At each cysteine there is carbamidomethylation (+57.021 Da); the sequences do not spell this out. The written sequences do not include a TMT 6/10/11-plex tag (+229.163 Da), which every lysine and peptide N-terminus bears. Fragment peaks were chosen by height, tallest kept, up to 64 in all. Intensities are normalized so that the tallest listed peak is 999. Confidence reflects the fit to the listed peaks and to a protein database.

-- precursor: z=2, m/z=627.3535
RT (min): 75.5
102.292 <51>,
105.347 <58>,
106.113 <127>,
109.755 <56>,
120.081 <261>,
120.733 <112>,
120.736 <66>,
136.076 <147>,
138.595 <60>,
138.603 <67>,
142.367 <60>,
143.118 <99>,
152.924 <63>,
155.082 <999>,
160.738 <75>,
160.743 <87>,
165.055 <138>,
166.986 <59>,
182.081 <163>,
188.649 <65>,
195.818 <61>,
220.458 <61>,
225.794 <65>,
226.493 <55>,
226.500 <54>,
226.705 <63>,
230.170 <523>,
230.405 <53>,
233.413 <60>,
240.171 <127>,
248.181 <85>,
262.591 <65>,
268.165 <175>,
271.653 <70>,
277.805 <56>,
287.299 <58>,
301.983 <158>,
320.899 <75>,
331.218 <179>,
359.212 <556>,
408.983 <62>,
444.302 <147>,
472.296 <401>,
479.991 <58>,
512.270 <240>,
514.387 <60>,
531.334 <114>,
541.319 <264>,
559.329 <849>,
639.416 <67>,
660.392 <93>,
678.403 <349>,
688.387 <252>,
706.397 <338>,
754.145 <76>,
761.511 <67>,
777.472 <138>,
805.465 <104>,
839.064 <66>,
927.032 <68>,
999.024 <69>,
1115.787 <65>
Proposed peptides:
  EISFVPGLY (prob. 0.99)
Modified residues: only the fixed ones | Molecular formula: C58[13C]4H93N10[15N]O16 | Backbone bonds with an ion: 6 of 8 | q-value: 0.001 | Source protein: DNA topoisomerase 2 (Top2, P15348) | Taxon: Drosophila melanogaster | Observed mass: 1252.692 Da | Peptide ends: one end was not made by the enzyme | Order not fixed by the main ion series: P6-L8
Peak labels:
* 120.081 = immonium F
* 136.076 = immonium Y
* 155.082 = internal-PG
* 182.081 = y1
* 230.170 = tag ion
* 268.165 = internal-PGL
* 331.218 = a1
* 359.212 = b1
* 444.302 = a2
* 472.296 = b2
* 531.334 = a3
* 541.319 = b3-H2O
* 559.329 = b3
* 678.403 = a4
* 688.387 = b4-H2O
* 706.397 = b4
* 777.472 = a5
* 805.465 = b5

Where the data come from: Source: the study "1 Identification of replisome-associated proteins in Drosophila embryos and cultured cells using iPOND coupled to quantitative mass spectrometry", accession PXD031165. Species of origin: Drosophila melanogaster. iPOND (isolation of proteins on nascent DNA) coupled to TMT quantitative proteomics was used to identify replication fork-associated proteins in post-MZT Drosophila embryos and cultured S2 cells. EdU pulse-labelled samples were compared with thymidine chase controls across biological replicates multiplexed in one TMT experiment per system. Sample details: material: whole embryos; time: 3-5 h after egg laying (post-MZT); extract: iPOND streptavidin pull-down of EdU-labelled nascent chromatin; multiplexed conditions: EdU pulse and thymidine chase replicates. The digest was prepared with trypsin. The spectra were recorded with HCD fragmentation.